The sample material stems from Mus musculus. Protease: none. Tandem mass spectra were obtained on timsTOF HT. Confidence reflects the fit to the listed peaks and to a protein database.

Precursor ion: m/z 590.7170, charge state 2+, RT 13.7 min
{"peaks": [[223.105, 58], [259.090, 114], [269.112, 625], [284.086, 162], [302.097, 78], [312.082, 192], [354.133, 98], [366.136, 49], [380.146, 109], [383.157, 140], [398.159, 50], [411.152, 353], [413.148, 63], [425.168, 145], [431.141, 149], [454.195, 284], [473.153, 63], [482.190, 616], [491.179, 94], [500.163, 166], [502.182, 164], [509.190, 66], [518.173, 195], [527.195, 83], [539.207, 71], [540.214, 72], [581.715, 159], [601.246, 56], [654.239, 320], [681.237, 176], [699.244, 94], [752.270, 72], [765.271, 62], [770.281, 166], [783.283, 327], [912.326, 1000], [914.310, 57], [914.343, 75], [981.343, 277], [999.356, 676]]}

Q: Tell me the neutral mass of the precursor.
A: Evaluating 2 × (m/z − 1.00728) gives 1179.419 Da.

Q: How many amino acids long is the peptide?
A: 9 residues.

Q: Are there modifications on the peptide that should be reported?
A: No, nothing to report.

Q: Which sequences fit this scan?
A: {"EEHEEETDY": 0.99}

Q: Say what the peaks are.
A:
b2	259.090
y3-H2O	380.146
y3	398.159
b8-H2O++	491.179
y4-H2O	509.190
y4	527.195
precursor-H2O++	581.715
b5	654.239
b6-H2O	765.271
b6	783.283
b8-H2O	981.343
b8	999.356

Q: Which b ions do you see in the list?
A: b2, b5, b6 and b8.

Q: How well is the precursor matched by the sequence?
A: Error in ppm: -0.8 (calculated m/z 590.7175).

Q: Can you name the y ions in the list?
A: y3 and y4.

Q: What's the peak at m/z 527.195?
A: The identity of the m/z 527.195 peak is y4: the last 4 residues (ETDY), charge 1+.